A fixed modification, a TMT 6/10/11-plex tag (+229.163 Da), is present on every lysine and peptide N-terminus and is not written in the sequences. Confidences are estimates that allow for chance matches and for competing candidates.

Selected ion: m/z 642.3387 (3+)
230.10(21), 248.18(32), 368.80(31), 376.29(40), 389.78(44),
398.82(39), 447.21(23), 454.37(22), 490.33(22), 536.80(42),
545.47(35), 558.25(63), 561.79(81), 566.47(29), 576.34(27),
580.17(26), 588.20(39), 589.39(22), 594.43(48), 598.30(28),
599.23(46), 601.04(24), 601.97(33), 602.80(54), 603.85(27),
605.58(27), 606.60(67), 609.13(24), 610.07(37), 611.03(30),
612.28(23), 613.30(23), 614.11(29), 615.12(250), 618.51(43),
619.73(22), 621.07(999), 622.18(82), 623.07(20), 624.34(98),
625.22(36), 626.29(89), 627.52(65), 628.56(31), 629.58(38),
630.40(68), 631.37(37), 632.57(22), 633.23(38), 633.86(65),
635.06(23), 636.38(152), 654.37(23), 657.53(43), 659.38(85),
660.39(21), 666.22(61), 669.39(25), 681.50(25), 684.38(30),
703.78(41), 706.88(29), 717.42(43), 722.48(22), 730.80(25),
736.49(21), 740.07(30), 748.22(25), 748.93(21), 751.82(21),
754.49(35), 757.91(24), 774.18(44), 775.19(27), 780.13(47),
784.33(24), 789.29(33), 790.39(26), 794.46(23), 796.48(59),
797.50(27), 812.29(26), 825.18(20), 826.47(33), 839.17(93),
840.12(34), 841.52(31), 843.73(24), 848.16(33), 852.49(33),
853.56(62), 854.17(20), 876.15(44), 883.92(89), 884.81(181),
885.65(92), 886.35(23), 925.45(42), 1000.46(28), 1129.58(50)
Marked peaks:
558.25: y4
659.38: y5 +T
796.48: y6 +H
925.45: y7 +E
490.33: b2 +IM(ox)
754.49: b4 +YT
853.56: b5 +V
1000.46: b6 +F
1129.58: b7 +E
660.39: y5 iso1
797.50: y6 iso1
Potential peptides:
  IM(ox)YTVFEHTFHVR [firm]
Mods: oxidation on M2
Elemental formula: C87[13C]4H134N21[15N]O22S
Calculated monoisotopic mass: 1923.9868 Da
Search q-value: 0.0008
Source protein: Glycine--tRNA ligase (GARS1, P41250)
Protein's organism: Homo sapiens
Measured neutral mass: 1923.994 Da
Stretches of unproven order: I1-M2, Y3-T4, F10-R13

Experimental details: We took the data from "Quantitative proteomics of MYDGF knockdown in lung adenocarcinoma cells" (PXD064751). The material is from Homo sapiens. Protein digestion was performed with trypsin. The spectra come from Orbitrap Fusion Lumos, and fragmentation was by CID. Fragment m/z values are accurate only to about 0.5.